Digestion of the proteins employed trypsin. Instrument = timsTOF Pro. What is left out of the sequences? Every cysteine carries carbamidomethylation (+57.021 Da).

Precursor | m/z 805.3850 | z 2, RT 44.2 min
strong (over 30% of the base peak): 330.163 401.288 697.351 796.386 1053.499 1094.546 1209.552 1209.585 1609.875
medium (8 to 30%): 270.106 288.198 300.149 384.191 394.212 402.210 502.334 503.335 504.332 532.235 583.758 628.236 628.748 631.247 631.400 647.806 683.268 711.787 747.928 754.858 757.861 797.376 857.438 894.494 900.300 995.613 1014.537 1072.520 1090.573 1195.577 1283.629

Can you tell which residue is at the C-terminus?
Arginine, R.

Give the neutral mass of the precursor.
1608.755 Da = 2 × (m/z − 1.00728).

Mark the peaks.
| m/z | ion |
|---|---|
| 288.198 | y2 +LR |
| 401.288 | y3 +L |
| 502.334 | y4 +T |
| 1094.546 | y9 |
| 1209.585 | y10 +D |
| 697.351 | y12++ +LA |
| 754.858 | y13++ +D |
| 330.163 | b3 +TDL |
| 631.247 | b6 +ADD |
| 796.386 | prec-H2O++ |

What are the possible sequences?
TDLADDSDFQTLLR
Chance of being right: 99%

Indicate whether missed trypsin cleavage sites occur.
No missed sites.